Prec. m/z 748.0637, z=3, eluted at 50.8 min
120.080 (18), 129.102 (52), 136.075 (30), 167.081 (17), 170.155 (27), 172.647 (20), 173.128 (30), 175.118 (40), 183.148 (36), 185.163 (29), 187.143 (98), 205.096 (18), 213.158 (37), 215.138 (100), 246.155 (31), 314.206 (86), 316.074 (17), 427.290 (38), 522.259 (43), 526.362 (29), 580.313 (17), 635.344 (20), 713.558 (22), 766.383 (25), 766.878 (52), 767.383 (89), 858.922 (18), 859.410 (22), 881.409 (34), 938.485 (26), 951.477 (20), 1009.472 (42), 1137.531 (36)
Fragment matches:
175.118  y1 +R
246.155  y2 +A
522.259  y4 +FE
635.344  y5 +I
766.383  y6 +M
881.409  y7 +D
1009.472  y8 +Q
1137.531  y9 +Q
766.878  y13^2
858.922  y15^2 +PS
215.138  b2 +TI
314.206  b3 +V
427.290  b4 +L
526.362  b5 +V
187.143  a2
185.163  int. IV-28
213.158  int. IV
120.080  immonium F
767.383  y13^2 isotope
Best hit: TIVLVPSPLGQQQDMIFEAR, probability 0.99
Elemental formula: C100H164N26O30S
Intensity explained: 71%
Order not shown by the fragments: T1-I2, P6-S7, P8-Q11, F17-E18

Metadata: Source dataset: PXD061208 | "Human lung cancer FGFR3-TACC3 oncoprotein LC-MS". The sample was taken from Homo sapiens. RIPA lysis, anti-FLAG M2 bead immunoprecipitation, FASP trypsin digestion; nanoLC (C18, 60 min gradient) on Orbitrap Exploris 480 with FAIMS (-40/-60 V), DDA HCD, label-free. Digest: trypsin. Tandem mass spectra were obtained on Orbitrap Exploris 480 by means of HCD fragmentation.